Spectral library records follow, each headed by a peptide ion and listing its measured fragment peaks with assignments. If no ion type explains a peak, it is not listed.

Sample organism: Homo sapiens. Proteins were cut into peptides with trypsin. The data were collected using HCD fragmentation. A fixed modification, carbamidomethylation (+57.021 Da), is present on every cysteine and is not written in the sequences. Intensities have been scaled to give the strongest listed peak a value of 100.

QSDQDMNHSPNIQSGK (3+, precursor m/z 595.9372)
110.073 36 imm(H)
129.103 13 y1-H2O
199.073 11 b2-NH3
204.136 12 y2
244.094 11 internal DQ
291.168 37 y3
331.127 12 b3
419.228 13 y4
532.312 9 y5
556.205 11 b5-H2O
557.191 24 b5-NH3
589.934 64 prec-H2O^3
598.281 12 y11-NH3^2
606.801 23 y11^2
664.309 39 y12^2
664.813 41 y12^2 isotope
719.827 25 y13-NH3^2
720.326 32 y13-NH3^2 isotope
743.407 100 y7
777.345 10 y14-NH3^2
785.853 23 y14^2
801.284 32 b7-H2O
830.441 37 y8
ID confidence: 0.99

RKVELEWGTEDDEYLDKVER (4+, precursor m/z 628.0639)
136.077 29 imm(Y)
159.093 68 imm(W)
175.120 43 y1
245.078 15 internal ED
304.163 25 y2
403.232 42 y3
461.756 16 y7^2
495.308 17 b4-H2O
513.318 52 b4
517.272 14 y8-H2O^2
531.329 100 y4
583.791 20 y9^2
626.404 26 b5
641.306 26 y10^2
646.356 84 y5
696.823 19 y11-H2O^2
705.827 20 y11^2
727.451 23 a6
738.426 13 b6-NH3
755.446 89 b6
759.440 66 y6
775.856 15 y13-H2O^2
776.357 18 y13-H2O^2 isotope
784.862 48 y13^2
922.505 52 y7
1051.546 21 y8
1166.573 18 y9
1281.605 20 y10
ID confidence: 0.99

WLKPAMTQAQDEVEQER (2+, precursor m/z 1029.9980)
141.102 5 internal PA-CO
159.091 6 imm(W)
169.097 8 internal PA
175.118 8 y1
242.186 12 internal LK
272.175 53 a2
300.137 7 internal PAM
300.170 19 b2
304.161 4 y2
411.237 5 b3-NH3
432.218 7 y3
660.330 7 y5
789.371 15 y6
816.369 12 y14^2
871.910 5 y15-NH3^2
880.415 27 y15^2
904.399 8 y7
1032.458 8 y8
1103.492 20 y9
1231.551 11 y10
1332.597 22 y11
1463.637 15 y12
1534.676 9 y13
1631.728 100 y14
ID confidence: 0.99